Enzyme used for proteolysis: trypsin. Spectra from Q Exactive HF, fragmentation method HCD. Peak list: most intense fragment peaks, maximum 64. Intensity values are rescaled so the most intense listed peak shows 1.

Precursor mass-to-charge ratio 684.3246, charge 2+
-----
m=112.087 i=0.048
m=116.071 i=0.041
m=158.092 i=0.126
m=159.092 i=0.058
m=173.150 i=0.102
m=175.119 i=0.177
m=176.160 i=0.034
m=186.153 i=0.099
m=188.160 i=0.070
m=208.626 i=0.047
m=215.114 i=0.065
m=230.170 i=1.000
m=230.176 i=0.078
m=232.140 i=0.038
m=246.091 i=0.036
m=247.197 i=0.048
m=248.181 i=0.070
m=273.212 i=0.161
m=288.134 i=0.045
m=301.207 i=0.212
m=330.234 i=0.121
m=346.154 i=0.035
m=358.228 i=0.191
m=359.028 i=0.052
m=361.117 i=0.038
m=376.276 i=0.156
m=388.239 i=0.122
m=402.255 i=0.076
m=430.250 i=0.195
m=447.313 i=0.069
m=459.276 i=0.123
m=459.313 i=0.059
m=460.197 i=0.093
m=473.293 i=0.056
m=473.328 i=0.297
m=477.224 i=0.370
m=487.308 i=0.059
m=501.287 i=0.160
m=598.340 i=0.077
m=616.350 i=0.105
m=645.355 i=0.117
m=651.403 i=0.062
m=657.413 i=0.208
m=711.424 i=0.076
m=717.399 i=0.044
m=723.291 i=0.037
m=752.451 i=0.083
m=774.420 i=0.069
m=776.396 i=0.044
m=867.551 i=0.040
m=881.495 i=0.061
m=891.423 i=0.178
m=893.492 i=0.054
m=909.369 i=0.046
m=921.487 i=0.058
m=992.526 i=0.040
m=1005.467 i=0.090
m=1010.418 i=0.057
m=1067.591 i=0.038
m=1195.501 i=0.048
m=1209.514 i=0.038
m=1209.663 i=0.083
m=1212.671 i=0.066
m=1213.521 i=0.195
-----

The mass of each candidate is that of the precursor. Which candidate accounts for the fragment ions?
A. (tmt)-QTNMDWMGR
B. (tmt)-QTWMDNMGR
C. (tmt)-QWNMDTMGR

B

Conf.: 99%
Peak annotations: 112.087 = R-NH3 immonium, 158.092 = y1-NH3, 159.092 = W immonium, 175.119 = y1, 215.114 = y2-NH3, 230.170 = whole tag, 232.140 = y2, 330.234 = a1, 346.154 = y3-NH3, 358.228 = b1, 361.117 = int. MDN, 459.276 = b2, 460.197 = y4-NH3, 477.224 = y4, 645.355 = b3, 723.291 = y6, 776.396 = b4, 891.423 = b5, 909.369 = y7, 1005.467 = b6, 1010.418 = y8
Probably mixed in: (tmt)-ASVETGFAK(tmt), charge 2, m/z 684.40; its peaks: 376.276 = y1, 388.239 = b2, 447.313 = y2, 487.308 = b3, 616.350 = b4, 651.403 = y4, 717.399 = b5, 752.451 = y5, 774.420 = b6, 881.495 = y6, 921.487 = b7, 992.526 = b8, 1067.591 = y8